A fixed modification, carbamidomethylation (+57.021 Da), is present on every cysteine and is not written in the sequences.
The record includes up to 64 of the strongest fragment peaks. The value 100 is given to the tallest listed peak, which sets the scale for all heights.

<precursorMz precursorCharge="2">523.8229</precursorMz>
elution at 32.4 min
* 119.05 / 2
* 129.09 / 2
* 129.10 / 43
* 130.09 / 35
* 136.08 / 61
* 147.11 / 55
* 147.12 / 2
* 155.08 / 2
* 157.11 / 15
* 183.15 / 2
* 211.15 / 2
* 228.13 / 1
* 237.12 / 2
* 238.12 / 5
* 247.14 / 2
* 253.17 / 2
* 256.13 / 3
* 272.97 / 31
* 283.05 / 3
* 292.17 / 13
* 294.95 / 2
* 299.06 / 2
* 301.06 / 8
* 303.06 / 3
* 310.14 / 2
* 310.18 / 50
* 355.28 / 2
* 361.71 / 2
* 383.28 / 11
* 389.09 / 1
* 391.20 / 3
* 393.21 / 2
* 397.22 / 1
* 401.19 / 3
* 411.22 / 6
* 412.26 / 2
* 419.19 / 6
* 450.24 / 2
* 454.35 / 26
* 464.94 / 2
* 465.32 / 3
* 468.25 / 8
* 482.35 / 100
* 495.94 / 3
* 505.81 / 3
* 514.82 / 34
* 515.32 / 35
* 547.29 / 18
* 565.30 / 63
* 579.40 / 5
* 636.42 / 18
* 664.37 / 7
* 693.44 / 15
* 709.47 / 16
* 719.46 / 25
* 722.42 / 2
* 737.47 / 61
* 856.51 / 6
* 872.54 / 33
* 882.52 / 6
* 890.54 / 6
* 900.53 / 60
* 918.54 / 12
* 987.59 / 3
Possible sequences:
1. RLLVPGTYK (confidence 0.99)
Modifications: none | Matched intensity: 86% | Bonds covered: 7 of 8 | Source protein: Carboxypeptidase D (CPD, O75976) | Residues: 833-841 | Taxon: Homo sapiens
Fragment annotation: 129.10 is y1-H2O, 130.09 is y1-NH3, 136.08 is Y immonium, 147.11 is y1, 155.08 is int PG, 238.12 is int PGT-H2O, 253.17 is b2-NH3, 256.13 is int PGT, 292.17 is y2-H2O, 310.18 is y2, 355.28 is a3, 383.28 is b3, 393.21 is y3-H2O, 411.22 is y3, 419.19 is int PGTY, 450.24 is y4-H2O, 454.35 is a4, 465.32 is b4-NH3, 468.25 is y4, 482.35 is b4, 514.82 is p-H2O^2+, 515.32 is p-H2O^2+ isotope, 547.29 is y5-H2O, 565.30 is y5, 579.40 is b5, 636.42 is b6, 664.37 is y6, 709.47 is a7, 719.46 is b7-H2O, 737.47 is b7, 872.54 is y8-H2O, 882.52 is b8-H2O, 890.54 is y8, 900.53 is b8

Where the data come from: The sample comes from Homo sapiens. The experiment used HCD for fragmentation.